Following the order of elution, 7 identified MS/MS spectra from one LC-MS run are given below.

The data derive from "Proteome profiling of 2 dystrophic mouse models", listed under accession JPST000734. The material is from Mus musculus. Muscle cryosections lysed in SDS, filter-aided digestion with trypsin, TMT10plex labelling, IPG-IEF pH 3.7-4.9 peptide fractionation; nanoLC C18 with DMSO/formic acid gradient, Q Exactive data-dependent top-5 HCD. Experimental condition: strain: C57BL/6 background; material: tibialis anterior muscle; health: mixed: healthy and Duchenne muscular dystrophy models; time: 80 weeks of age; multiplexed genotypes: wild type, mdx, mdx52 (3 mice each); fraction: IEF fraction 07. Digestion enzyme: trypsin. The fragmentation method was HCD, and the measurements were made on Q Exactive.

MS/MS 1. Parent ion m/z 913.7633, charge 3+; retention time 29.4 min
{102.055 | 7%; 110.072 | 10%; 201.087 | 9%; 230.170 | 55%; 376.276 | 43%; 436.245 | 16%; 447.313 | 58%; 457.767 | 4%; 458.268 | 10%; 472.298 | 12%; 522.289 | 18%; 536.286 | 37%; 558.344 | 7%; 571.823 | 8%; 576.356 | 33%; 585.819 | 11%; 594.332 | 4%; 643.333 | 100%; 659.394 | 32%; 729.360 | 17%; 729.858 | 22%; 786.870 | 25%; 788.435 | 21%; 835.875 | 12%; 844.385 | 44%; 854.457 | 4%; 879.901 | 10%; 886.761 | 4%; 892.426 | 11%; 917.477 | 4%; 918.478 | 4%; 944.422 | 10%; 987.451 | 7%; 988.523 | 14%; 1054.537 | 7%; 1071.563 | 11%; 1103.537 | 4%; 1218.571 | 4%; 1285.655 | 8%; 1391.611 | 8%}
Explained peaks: 102.055 = immonium E; 201.087 = internal AE; 230.170 = whole tag; 376.276 = y1; 436.245 = b5++; 447.313 = y2; 472.298 = b2; 536.286 = b7++; 558.344 = y3-H2O; 576.356 = y3; 585.819 = b8++; 643.333 = b9++; 659.394 = y4-CH4SO; 729.360 = b11++; 729.858 = b11++ M+1; 786.870 = b12++; 788.435 = y5-CH4SO; 835.875 = b13-NH3++; 844.385 = b13++; 854.457 = b5-NH3; 879.901 = b14++; 892.426 = precursor-CH4SO+++; 917.477 = y6-CH4SO; 918.478 = y6-CH4SO M+1; 944.422 = b15++; 1054.537 = b7-NH3; 1071.563 = b7; 1103.537 = y8-CH4SO; 1218.571 = y9-CH4SO; 1285.655 = b9
Best candidate: (+229.16)-LERENAEVDGDDDAEEM(+15.99)EAK(+229.16)
How sure: 99%
Theoretical neutral mass: 2738.2594 Da
Matched intensity: 88%

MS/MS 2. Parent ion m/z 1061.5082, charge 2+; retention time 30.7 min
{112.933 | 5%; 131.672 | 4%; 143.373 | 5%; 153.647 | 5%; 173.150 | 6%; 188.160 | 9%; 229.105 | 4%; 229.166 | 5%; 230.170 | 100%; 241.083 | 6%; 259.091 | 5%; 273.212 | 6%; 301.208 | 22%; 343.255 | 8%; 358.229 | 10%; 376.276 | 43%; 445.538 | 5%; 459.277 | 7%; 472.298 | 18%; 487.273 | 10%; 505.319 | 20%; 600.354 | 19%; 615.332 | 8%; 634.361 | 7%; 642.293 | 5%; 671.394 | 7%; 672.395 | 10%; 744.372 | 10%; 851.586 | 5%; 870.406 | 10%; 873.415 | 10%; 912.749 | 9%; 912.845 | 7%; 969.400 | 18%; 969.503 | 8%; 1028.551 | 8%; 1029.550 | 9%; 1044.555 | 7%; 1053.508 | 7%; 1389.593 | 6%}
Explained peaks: 230.170 = whole tag; 273.212 = a1; 301.208 = b1; 358.229 = b2; 376.276 = y1; 459.277 = a3; 487.273 = b3; 505.319 = y2; 615.332 = b4; 634.361 = y3; 744.372 = b5; 873.415 = b6; 1389.593 = b10
Best candidate: (+229.16)-AGEQEEEEEEVEEK(+229.16)
How sure: 99%
Theoretical neutral mass: 2121.0003 Da
Matched intensity: 55%

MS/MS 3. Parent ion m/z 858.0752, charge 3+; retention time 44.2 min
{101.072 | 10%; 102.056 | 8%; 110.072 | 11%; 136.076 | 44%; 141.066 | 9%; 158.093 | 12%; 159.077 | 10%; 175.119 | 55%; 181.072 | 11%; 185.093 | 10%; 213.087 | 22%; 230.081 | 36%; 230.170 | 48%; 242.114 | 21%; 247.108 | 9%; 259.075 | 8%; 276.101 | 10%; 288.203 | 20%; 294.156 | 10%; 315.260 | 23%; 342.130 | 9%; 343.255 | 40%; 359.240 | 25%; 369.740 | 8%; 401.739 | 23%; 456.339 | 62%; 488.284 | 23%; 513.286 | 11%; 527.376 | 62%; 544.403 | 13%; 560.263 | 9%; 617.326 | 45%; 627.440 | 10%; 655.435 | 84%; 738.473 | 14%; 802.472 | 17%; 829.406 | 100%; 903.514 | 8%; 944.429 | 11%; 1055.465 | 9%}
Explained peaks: 101.072 = immonium Q; 102.056 = immonium E; 136.076 = immonium Y; 141.066 = internal TG-H2O; 158.093 = y1-NH3; 159.077 = internal TG; 175.119 = y1; 185.093 = internal DP-CO; 213.087 = internal DP; 230.170 = whole tag; 276.101 = internal QM(+15.99); 288.203 = y2; 315.260 = a1; 342.130 = internal PDE; 343.255 = b1; 359.240 = y3; 456.339 = b2; 488.284 = y4; 527.376 = b3; 617.326 = y5; 627.440 = a4; 655.435 = b4; 738.473 = b5-CH4SO; 802.472 = b5; 829.406 = y7; 903.514 = b6; 944.429 = y8; 1055.465 = y9-NH3
Best candidate: (+229.16)-ILAQM(+15.99)TGTEYM(+15.99)QDPDEEALR
How sure: 99%
Theoretical neutral mass: 2571.2036 Da
Matched intensity: 82%

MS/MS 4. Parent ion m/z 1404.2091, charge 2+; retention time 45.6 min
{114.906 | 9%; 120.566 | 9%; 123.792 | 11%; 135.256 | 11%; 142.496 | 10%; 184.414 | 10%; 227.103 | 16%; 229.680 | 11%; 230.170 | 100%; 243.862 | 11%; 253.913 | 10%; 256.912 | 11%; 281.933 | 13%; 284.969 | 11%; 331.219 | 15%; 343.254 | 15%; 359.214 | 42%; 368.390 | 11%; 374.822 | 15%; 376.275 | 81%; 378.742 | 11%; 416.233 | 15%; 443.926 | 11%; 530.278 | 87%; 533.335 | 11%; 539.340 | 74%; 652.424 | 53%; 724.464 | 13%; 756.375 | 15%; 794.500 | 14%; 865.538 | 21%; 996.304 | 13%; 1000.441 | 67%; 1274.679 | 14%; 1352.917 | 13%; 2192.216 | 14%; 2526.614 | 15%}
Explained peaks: 227.103 = internal PE; 230.170 = whole tag; 331.219 = a1; 359.214 = b1; 376.275 = y1; 416.233 = b2; 530.278 = b3; 539.340 = y2; 652.424 = y3; 756.375 = b5; 794.500 = y5; 865.538 = y6; 1000.441 = b7
Best candidate: (+229.16)-EGNPEEDITADQTNAQAAALYK(+229.16)
How sure: 90%
Theoretical neutral mass: 2806.4027 Da
Matched intensity: 68%

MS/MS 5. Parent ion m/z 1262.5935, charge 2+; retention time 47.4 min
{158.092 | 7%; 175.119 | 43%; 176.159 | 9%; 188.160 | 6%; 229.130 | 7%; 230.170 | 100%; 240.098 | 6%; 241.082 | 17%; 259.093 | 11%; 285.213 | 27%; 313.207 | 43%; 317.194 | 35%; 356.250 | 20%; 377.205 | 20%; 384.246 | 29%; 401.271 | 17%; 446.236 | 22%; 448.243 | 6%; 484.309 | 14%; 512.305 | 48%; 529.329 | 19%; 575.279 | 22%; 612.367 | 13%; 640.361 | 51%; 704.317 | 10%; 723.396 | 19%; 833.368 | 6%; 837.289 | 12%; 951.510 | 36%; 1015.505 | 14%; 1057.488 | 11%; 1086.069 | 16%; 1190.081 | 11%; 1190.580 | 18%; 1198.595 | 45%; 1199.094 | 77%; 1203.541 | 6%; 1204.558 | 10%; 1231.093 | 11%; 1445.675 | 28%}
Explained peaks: 158.092 = y1-NH3; 175.119 = y1; 229.130 = y2-NH3; 230.170 = whole tag; 317.194 = y3; 377.205 = b1; 384.246 = b2-CH4SO; 446.236 = y4; 448.243 = b2; 512.305 = b3-CH4SO; 575.279 = y5; 640.361 = b4-CH4SO; 704.317 = y6; 833.368 = y7; 1015.505 = b7-CH4SO; 1057.488 = y9-NH3; 1203.541 = y10; 1445.675 = y12
Best candidate: (+229.16)-M(+15.99)AQQM(+15.99)LDLEEQLEEEEAAR
How sure: 99%
Theoretical neutral mass: 2523.1672 Da
Matched intensity: 50%

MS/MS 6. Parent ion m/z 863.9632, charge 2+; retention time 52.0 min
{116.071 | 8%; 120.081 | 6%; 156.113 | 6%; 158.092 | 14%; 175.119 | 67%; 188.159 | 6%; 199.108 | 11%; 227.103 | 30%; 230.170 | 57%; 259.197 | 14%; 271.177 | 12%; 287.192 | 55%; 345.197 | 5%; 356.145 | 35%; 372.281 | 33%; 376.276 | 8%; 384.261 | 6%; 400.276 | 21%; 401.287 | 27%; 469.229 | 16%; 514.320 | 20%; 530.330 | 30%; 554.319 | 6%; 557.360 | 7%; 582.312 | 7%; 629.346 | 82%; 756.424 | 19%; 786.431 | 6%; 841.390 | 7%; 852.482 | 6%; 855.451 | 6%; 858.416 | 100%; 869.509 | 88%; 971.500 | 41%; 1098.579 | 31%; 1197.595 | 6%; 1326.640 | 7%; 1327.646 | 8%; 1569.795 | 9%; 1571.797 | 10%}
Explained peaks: 158.092 = y1-NH3; 175.119 = y1; 199.108 = internal PE-CO; 227.103 = internal PE; 230.170 = whole tag; 259.197 = a1; 271.177 = y2-NH3; 287.192 = b1; 356.145 = internal PEE; 372.281 = a2; 384.261 = y3-NH3; 400.276 = b2; 401.287 = y3; 469.229 = internal LPEE; 514.320 = b3; 530.330 = y4; 582.312 = internal PEELL; 629.346 = b4; 756.424 = y6; 841.390 = b7-NH3; 852.482 = y7-NH3; 855.451 = precursor-NH3++; 858.416 = b7; 869.509 = y7; 971.500 = b8; 1098.579 = y10; 1197.595 = b10; 1326.640 = b11; 1327.646 = y12
Best candidate: (+229.16)-GINDGGDLPEELLR
How sure: 99%
Theoretical neutral mass: 1725.9100 Da
Matched intensity: 92%

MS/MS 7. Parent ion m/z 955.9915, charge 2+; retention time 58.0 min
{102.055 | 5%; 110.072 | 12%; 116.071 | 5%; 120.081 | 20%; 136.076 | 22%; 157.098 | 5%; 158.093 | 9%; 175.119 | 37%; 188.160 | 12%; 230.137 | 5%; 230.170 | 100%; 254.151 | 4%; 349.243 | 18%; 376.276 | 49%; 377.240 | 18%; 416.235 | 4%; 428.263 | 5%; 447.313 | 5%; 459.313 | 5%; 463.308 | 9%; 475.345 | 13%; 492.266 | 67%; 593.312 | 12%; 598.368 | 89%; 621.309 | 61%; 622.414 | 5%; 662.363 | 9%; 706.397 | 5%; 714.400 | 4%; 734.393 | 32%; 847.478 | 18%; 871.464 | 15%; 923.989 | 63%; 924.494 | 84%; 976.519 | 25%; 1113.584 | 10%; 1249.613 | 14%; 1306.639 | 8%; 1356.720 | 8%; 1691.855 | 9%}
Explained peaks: 102.055 = immonium E; 120.081 = immonium F; 158.093 = y1-NH3; 175.119 = y1; 230.170 = whole tag; 349.243 = a1; 377.240 = b1; 428.263 = y4-CH4SO; 492.266 = b2; 593.312 = a3; 598.368 = y6-CH4SO; 621.309 = b3; 662.363 = y6; 706.397 = a4; 734.393 = b4; 847.478 = b5; 871.464 = y9-CH4SO; 923.989 = precursor-CH4SO++; 924.494 = precursor-CH4SO++ M+1; 976.519 = b6; 1113.584 = y11-CH4SO; 1249.613 = b9; 1306.639 = b10
Best candidate: (+229.16)-FDEILEASDGIM(+15.99)VAR
How sure: 98%
Theoretical neutral mass: 1909.9658 Da
Matched intensity: 80%